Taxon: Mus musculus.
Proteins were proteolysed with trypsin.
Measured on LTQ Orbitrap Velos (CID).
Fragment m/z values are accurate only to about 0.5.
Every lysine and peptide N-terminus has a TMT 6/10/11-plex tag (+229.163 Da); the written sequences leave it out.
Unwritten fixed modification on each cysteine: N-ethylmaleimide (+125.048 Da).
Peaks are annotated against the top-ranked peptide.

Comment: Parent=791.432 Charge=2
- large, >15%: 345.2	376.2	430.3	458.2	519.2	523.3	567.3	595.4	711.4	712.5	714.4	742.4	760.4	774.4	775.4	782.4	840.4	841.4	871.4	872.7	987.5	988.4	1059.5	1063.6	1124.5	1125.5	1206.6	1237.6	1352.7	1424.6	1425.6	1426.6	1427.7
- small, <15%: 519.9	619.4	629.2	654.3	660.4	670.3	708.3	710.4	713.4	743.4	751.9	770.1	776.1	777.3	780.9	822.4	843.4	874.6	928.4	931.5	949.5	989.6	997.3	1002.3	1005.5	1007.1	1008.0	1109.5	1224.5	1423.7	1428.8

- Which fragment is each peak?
  y1 +K at 376.2; y2 +F at 523.3; y3 +M at 654.3; y4 +G at 711.4; y5 +E at 840.4; y6 +F at 987.5; y7 +H at 1124.5; y8 +L at 1237.6; y8²⁺ at 619.4; b1 +D at 345.2; b2 +L at 458.2; b3 +H at 595.4; b4 +F at 742.4; b5 +E at 871.4; b6 +G at 928.4; b7 +M at 1059.5; b8 +F at 1206.6; y5-H2O at 822.4; a2 at 430.3; a3 at 567.3; a4 at 714.4; a5 at 843.4; precursor-H2O²⁺ at 782.4; y4 isotope at 712.5; b4 isotope at 743.4; y5 isotope at 841.4; y6 isotope at 988.4; y7 isotope at 1125.5

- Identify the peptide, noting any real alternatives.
  DLHFEGMFK, 0.99